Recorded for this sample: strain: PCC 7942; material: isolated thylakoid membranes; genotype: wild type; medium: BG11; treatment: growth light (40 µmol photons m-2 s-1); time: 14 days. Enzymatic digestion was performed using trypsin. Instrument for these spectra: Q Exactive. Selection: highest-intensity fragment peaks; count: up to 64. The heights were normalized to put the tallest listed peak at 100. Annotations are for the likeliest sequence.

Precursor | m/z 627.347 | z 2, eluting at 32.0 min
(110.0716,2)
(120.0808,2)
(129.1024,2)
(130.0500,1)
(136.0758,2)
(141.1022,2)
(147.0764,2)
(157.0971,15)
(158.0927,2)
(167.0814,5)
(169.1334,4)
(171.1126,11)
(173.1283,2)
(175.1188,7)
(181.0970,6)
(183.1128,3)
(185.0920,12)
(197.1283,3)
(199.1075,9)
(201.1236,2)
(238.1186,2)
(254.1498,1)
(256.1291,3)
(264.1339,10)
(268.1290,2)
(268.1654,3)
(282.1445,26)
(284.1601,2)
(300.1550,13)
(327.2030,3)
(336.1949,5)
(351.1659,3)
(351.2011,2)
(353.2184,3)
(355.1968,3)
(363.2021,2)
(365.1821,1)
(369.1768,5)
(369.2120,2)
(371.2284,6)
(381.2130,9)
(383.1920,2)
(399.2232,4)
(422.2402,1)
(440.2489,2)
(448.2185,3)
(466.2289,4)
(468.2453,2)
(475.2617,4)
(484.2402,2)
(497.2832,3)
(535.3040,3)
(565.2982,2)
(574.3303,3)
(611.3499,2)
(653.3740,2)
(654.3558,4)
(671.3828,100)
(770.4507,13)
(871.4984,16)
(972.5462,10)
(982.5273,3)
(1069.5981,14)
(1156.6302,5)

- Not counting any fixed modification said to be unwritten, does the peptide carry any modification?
  No modification to report.

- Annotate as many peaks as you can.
  157.0971 → a(2)
158.0927 → y(1)-NH3
167.0814 → b(2)-H2O
169.1334 → VP-CO internal
171.1126 → VA internal
173.1283 → TV-CO internal
175.1188 → y(1)
181.0970 → PT-H2O internal
183.1128 → TV-H2O internal
185.0920 → b(2)
197.1283 → VP internal
199.1075 → PT internal
201.1236 → TV internal
254.1498 → a(3)
264.1339 → b(3)-H2O
268.1654 → PVA internal
282.1445 → b(3)
300.1550 → PTT internal
336.1949 → y(7)++
355.1968 → a(4)
365.1821 → b(4)-H2O
369.2120 → PVAT internal
383.1920 → b(4)
399.2232 → PTTV internal
440.2489 → PVATA internal
466.2289 → b(5)-H2O
475.2617 → y(5)
484.2402 → b(5)
535.3040 → y(11)++
565.2982 → b(6)-H2O
574.3303 → y(6)
653.3740 → y(7)-H2O
654.3558 → y(7)-NH3
671.3828 → y(7)
770.4507 → y(8)
871.4984 → y(9)
972.5462 → y(10)
1069.5981 → y(11)
1156.6302 → y(12)

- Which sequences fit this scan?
  PSPTTVPVATAGR
Confidence in the match: 99%

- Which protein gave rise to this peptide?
  Carboxysome assembly protein CcmM (ccmM, Q03513), residues 2 to 14 (shared; other genes: 1).